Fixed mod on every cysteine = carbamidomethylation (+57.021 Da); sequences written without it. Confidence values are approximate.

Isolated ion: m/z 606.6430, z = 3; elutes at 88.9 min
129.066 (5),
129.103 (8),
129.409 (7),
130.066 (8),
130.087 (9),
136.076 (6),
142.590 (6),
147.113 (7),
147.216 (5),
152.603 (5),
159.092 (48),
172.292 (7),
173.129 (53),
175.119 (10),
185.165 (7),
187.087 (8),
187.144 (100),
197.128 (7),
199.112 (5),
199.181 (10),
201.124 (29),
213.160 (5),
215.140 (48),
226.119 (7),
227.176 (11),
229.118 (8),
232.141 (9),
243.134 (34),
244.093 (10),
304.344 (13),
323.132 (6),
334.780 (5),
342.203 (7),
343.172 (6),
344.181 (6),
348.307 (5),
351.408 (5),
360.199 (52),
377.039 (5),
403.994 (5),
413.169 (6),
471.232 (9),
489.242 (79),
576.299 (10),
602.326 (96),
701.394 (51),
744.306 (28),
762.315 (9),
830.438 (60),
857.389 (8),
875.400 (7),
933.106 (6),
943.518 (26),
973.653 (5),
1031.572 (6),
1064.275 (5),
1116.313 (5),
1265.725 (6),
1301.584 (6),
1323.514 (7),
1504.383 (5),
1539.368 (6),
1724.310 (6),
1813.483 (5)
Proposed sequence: none found
Measured neutral mass: 1816.907 Da

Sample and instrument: Enzymatic digestion was performed using trypsin. MS used: Q Exactive.